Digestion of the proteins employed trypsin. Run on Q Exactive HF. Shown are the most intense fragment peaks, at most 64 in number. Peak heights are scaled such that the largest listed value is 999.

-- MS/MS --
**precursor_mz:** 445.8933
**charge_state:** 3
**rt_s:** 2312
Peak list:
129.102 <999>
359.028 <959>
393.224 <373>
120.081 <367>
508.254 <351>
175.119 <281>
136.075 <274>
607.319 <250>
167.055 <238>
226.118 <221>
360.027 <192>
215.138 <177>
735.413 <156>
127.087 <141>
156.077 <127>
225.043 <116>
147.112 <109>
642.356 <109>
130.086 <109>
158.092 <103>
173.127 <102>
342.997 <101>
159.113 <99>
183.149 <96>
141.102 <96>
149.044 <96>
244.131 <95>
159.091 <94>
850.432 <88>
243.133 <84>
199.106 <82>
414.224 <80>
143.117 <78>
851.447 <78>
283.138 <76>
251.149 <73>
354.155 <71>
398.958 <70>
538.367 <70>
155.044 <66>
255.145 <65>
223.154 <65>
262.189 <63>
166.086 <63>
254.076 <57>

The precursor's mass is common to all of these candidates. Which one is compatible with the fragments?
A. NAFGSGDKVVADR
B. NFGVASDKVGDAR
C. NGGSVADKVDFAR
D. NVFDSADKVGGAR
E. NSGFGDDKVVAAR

Chosen: C (NGGSVADKVDFAR).

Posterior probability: 0.99
Peaks accounted for:
175.119 → y(1)
393.224 → y(3)
508.254 → y(4)
607.319 → y(5)
735.413 → y(6)
850.432 → y(7)
158.092 → y(1)-NH3
155.044 → b(2)-NH3
226.118 → int(GSV-H2O)
244.131 → int(GSV)
120.081 → Imm-F